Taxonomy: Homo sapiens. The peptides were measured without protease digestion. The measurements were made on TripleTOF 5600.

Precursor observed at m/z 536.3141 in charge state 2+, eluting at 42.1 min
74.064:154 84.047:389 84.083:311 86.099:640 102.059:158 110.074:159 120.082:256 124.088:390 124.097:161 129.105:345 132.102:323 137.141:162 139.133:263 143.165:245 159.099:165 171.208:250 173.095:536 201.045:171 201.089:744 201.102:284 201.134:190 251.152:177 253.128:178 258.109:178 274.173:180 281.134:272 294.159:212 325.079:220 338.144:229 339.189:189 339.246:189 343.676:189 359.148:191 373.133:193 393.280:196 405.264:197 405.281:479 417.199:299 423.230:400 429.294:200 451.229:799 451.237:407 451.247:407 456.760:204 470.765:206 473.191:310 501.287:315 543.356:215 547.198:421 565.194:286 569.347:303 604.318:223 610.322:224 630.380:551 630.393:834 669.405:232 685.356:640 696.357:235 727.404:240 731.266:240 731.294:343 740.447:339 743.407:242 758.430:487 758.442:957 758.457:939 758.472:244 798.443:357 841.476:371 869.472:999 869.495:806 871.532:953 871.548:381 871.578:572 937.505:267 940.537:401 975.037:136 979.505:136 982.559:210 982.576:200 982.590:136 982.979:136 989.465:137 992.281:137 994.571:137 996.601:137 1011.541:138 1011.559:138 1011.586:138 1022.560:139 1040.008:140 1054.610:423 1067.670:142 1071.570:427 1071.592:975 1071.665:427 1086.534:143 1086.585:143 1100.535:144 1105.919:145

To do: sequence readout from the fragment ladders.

Precursor record: m/z 536.3141 | charge 2+ | neutral mass 1070.614 Da.

y series, C-terminal residue first, counted from water plus a proton (19.018):
y1 132.102: +113.084 = L/I
y3 274.173: +142.071 = perhaps A + A
y5 543.356: +269.183 = a gap consistent with L/I + R
y6 630.393: +87.037 = S
y7 758.457: +128.064 = Q
y8 871.532: +113.075 = L/I
Step from the last y ion to MH+: 200.09 = a gap consistent with A + E

From the N-terminus, the b series, with one proton (1.007) as its origin:
b2 201.089: +200.082 = a gap consistent with A + E, or C + P
b ion 685.356: +484.267 = a gap, left open
b ion 798.443: +113.087 = L/I
b ion 869.495: +71.052 = A
b ion 940.537: +71.042 = A
Going from the last b ion to the whole peptide (MH+ minus water): 113.07 = L/I

Between the cleavages of b 685.356 and y 543.356, by the precursor mass: 156.08 = R

What the steps support is <200.082>LQSRLAAL; they leave the rest open. Any L could be I.

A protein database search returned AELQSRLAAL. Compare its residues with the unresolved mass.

The gap of 200.082 is AE, calculated 200.080.
The peptide's calculated mass is 1070.608 Da.

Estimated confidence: high
Annotation:
86.099	L/I immonium
132.102	y1
173.095	a2
201.089	b2
274.173	y3
470.765	b9++
543.356	y5
630.393	y6
685.356	b6
740.447	y7-H2O
758.457	y7
798.443	b7
869.495	b8
871.532	y8
940.537	b9
982.576	y9-H2O